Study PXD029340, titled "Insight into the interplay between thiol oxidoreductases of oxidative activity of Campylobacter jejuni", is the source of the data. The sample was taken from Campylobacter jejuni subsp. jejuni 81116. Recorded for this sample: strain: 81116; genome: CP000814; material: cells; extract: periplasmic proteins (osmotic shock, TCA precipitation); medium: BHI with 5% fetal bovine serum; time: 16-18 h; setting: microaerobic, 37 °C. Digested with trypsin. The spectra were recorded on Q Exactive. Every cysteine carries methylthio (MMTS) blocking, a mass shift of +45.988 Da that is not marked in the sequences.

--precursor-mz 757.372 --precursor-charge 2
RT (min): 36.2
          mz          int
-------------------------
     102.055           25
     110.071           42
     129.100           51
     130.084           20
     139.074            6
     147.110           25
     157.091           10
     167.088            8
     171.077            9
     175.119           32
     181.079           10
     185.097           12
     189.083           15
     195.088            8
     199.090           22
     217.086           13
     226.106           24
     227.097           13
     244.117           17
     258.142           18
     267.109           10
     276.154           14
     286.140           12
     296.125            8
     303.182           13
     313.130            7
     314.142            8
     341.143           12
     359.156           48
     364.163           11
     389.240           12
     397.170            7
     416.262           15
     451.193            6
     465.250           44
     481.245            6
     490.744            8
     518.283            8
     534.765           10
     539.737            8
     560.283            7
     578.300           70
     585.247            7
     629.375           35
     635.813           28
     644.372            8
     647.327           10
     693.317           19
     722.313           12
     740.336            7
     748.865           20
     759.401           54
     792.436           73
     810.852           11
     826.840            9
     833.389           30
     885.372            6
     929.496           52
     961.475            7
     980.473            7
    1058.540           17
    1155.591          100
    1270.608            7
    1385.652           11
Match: KDDPEHYNVIQR
Confidence: firm
Theoretical neutral mass: 1512.7321 Da; Backbone bonds with an ion: 10 of 11; Measured neutral mass: 1512.729 Da; Residues the ladder does not order: N8-V9
Interpreted peaks:
imm. E	102.055
imm. H	110.071
y1+	175.119
int. EH	267.109
y2+	303.182
b3-H2O+	341.143
b3+	359.156
int. PEH	364.163
y3+	416.262
y7++	465.250
y9++	578.300
b5+	585.247
y5+	629.375
y10++	635.813
y11++	693.317
b6+	722.313
int. PEHYNV	740.336
precursor-NH3++	748.865
y6+	792.436
b7+	885.372
y7+	929.496
y8+	1058.540
y9+	1155.591
y10+	1270.608
y11+	1385.652